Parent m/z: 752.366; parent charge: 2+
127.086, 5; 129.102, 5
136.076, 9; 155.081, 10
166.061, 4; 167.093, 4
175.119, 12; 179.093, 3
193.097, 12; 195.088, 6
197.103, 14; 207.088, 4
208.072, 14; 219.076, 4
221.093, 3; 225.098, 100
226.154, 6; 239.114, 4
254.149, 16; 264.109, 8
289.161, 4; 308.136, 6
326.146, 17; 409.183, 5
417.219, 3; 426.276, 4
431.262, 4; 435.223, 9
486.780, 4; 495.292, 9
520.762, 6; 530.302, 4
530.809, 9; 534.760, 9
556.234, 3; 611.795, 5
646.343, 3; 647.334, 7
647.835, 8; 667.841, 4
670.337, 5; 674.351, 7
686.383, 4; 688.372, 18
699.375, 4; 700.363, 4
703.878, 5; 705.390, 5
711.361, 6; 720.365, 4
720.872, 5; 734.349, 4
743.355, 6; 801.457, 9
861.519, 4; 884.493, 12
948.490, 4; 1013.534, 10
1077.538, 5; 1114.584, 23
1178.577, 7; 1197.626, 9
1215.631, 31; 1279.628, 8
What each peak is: y1 at 175.119, y2 at 289.161, y3 at 417.219, y4 at 530.302, y6 at 688.372, y7 at 801.457, y8 at 948.490, y9 at 1077.538, y10 at 1178.577, y11 at 1279.628, b2 at 225.098, b3 at 326.146, b5 at 556.234, y8-CH4SO at 884.493, y9-CH4SO at 1013.534, y10-CH4SO at 1114.584, y11-CH4SO at 1215.631, b2-H2O at 207.088, b3-H2O at 308.136, b4-H2O at 409.183, a2 at 197.103, p-CH4SO²⁺ at 720.365, p-H2O²⁺ at 743.355, int(HT) at 239.114, p-CH4SO²⁺ isotope at 720.872
Possible identities:
1. SHTTEM(ox)LGTLQNR (99%)
Modified residues: oxidation on M6 | Share of listed intensity explained: 56% | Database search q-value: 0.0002 | Protein match: protein-tyrosine-phosphatase (PTSG_01317, F2TZZ9) | Position in protein: 535-547 | Protein's organism: Salpingoeca rosetta | Residues whose order the peaks leave open: S1-H2, G8-T9

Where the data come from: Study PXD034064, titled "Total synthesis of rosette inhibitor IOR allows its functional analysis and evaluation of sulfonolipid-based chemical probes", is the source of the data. The sample was digested using trypsin.